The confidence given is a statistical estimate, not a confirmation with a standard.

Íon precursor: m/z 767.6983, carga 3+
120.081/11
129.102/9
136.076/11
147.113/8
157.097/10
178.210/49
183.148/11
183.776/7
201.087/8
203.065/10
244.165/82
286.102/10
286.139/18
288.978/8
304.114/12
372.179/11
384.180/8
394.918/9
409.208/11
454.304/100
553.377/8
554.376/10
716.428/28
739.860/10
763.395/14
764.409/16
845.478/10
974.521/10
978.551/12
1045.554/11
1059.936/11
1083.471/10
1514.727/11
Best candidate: SDTFATEFDLEAEEYVPLPK
Match confidence: confident
Other possibilities: -
PTMs: none | Molecular formula: C105H153N21O37 | Error: -0.2 ppm | Intensity explained: 58% | Bonds covered: 10 of 19 | Measured neutral mass: 2300.073 Da | Order not shown by the fragments: S1-D2, F4-E11, P17-L18
Assigned peaks: 120.08 is imm F; 129.10 is y1-H2O; 136.08 is imm Y; 147.11 is y1; 201.09 is int EA; 203.07 is b2; 244.17 is y2; 286.10 is b3-H2O; 304.11 is b3; 454.30 is y4; 553.38 is y5; 716.43 is y6; 845.48 is y7; 974.52 is y8; 1045.55 is y9

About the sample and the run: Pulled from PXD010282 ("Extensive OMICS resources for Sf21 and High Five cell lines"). Organisms in this study: Spodoptera frugiperda and Trichoplusia ni. Cleavage enzyme: trypsin. The peak lists were processed by MaxQuant, which moves fragments of known charge to their 1+ m/z.